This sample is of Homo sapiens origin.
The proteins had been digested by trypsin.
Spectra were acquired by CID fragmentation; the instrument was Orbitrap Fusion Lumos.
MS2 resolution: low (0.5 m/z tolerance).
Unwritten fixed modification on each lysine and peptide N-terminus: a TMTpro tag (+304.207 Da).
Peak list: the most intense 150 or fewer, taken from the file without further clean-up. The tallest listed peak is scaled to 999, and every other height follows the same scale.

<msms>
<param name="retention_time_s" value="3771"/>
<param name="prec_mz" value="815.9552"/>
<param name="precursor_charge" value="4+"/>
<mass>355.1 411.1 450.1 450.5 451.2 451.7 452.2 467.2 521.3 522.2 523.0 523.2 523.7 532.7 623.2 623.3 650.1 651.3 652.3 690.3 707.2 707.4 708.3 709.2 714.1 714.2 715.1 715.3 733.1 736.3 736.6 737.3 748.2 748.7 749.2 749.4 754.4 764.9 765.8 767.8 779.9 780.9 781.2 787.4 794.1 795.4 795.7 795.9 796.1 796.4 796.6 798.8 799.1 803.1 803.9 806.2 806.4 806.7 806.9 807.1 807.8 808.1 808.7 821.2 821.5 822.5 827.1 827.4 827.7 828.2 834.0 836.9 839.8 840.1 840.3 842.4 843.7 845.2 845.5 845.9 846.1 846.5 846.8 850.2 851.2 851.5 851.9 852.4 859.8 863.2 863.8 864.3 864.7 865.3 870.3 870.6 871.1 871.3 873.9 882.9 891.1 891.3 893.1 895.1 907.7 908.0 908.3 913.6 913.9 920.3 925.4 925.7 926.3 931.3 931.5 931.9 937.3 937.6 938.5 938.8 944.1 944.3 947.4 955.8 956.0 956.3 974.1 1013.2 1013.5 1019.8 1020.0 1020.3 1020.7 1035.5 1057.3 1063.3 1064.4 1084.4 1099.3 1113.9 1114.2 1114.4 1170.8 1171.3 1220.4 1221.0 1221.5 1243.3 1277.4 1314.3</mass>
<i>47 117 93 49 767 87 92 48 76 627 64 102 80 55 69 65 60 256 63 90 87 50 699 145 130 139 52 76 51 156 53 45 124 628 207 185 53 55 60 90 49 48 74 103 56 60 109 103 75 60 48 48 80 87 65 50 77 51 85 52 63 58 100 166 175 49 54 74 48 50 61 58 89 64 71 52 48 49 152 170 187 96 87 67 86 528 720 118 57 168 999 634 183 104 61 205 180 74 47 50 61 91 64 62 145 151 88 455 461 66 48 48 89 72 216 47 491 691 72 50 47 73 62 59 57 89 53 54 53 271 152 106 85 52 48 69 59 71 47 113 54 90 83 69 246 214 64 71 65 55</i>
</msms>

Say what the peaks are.
451.2 -> y1+ +K, 522.2 -> y2+ +A, 651.3 -> y3+ +E, 708.3 -> y4+ +G, 821.5 -> y5+ +L, 411.1 -> y5++, 767.8 -> y12++, 882.9 -> y14++ +DD, 623.2 -> b3+ +NGF, 736.3 -> b4+ +I, 748.7 -> b8++, 863.8 -> b10++ +DD, 1020.0 -> b13++ +PSQ, 1221.0 -> b17++, 690.3 -> y4-H2O+, 652.3 -> y3+ isotope, 709.2 -> y4+ isotope, 822.5 -> y5+ isotope

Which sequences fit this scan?
NGFIQSLKDDPSQSTNVLGEAK - 99%